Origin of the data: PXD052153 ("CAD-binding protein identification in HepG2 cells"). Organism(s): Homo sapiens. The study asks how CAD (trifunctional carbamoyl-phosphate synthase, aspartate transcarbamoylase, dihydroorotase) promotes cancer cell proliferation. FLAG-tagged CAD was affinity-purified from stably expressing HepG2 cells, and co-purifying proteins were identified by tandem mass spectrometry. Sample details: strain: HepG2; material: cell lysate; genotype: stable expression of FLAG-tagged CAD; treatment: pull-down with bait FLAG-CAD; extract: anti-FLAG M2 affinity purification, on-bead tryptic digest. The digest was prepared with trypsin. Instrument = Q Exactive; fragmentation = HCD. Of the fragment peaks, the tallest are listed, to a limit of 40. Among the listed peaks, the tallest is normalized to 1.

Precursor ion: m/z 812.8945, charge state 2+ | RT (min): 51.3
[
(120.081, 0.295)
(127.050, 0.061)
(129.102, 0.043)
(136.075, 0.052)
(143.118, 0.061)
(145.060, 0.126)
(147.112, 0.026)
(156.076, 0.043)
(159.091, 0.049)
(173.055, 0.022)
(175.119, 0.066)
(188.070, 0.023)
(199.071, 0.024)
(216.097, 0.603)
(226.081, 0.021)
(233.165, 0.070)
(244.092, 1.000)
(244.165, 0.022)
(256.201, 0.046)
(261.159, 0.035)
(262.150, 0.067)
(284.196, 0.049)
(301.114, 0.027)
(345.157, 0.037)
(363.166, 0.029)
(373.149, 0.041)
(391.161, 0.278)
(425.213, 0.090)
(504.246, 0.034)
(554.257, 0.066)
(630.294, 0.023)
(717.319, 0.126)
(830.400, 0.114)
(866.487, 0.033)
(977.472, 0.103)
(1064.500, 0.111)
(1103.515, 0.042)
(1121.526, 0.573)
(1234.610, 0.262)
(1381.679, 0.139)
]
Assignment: (+57.02)-DAFLGSFLYEYSR, 70%; else D(+57.02)AFLGSFLYEYSR, 20%
Protein: Albumin (ALB, P02769) | Organism: Bos taurus | Observed mass: 1623.774 Da
Explained peaks for the first candidate: immonium F 120.081 | immonium Y 136.075 | a1 145.060 | b1 173.055 | y1 175.119 | a2 216.097 | b2-H2O 226.081 | internal-FL-CO 233.165 | b2 244.092 | internal-FL 261.159 | y2 262.150 | a3 363.166 | b3-H2O 373.149 | b3 391.161 | y3 425.213 | b4 504.246 | y4 554.257 | b6-H2O 630.294 | y5 717.319 | y6 830.400 | y7 977.472 | y8 1064.500 | y9-H2O 1103.515 | y9 1121.526 | y10 1234.610 | y11 1381.679